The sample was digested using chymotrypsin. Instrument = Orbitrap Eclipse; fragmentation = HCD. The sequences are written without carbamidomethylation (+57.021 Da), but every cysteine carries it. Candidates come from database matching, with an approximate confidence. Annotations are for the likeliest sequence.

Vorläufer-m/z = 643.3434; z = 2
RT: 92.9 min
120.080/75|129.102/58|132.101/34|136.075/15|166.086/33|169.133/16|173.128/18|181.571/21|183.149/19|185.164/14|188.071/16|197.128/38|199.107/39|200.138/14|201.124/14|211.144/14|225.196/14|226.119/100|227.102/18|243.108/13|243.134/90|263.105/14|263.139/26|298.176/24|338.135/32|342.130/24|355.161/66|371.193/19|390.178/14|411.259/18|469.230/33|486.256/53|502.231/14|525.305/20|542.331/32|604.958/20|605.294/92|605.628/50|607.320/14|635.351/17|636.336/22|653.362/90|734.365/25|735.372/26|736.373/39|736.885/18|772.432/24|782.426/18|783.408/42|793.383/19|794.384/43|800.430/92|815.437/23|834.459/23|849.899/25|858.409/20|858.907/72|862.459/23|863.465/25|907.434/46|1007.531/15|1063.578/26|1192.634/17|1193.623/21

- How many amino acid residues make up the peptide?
  Number of residues: 11.

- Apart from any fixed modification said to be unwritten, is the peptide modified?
  No modifications to list.

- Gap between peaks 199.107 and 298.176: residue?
  That is a gap of 99.069, so it matches valine (V) (residue mass 99.068).

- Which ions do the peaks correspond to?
  - 120.080: Imm-F
- 132.101: y1
- 199.107: b2
- 243.134: y2-H2O
- 298.176: b3
- 355.161: int PQE
- 371.193: y3-H2O
- 390.178: int NQF
- 411.259: b4
- 469.230: y4-NH3
- 486.256: y4
- 502.231: int FPQE
- 525.305: b5
- 635.351: b6-H2O
- 636.336: b6-NH3
- 653.362: b6
- 772.432: a7
- 782.426: b7-H2O
- 783.408: b7-NH3
- 800.430: b7
- 1007.531: b9-H2O

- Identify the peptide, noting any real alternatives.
  TPVLNQFPQEL (prob. 0.99)

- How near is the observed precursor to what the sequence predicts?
  From the calculated m/z, 643.3430, an error of +0.7 ppm follows.